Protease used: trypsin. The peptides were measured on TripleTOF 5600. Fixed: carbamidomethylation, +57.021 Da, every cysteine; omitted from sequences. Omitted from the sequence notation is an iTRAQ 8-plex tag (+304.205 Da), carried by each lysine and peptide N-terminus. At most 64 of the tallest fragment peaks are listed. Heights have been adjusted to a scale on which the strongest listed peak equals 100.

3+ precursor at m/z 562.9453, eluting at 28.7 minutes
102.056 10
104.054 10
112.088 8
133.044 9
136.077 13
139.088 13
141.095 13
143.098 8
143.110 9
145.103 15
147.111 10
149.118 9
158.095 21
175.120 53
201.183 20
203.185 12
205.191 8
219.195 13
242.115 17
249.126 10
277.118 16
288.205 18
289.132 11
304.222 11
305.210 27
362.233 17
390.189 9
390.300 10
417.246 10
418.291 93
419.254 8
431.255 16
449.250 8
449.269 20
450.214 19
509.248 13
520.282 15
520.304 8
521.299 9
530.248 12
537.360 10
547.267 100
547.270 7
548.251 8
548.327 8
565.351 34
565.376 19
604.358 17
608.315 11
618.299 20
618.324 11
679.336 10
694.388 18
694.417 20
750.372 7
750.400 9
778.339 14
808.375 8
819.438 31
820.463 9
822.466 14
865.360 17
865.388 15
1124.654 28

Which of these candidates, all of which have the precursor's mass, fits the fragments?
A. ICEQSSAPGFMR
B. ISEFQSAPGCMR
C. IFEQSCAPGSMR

IFEQSCAPGSMR, option C. Tally of matched b and y ions: 2 for A, 3 for B and 10 for C.

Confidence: confident, 99%
Explained peaks: 547.27 [y5] | 418.29 [b1] | 175.12 [y1] | 158.10 [y1-NH3] | 618.30 [y6] | 694.42 [b3] | 565.38 [b2] | 450.21 [y4] | 242.12 [internal PGS] | 865.36 [y8] | 277.12 [internal FE] | 778.34 [y7] | 822.47 [b4] | 530.25 [y5-NH3] | 289.13 [y2-NH3] | 102.06 [imm. E] | 537.36 [a2] | 104.05 [imm. M] | 249.13 [internal FE-CO] | 390.30 [a1] | 133.04 [imm. C(cam)] | 112.09 [imm. R-NH3]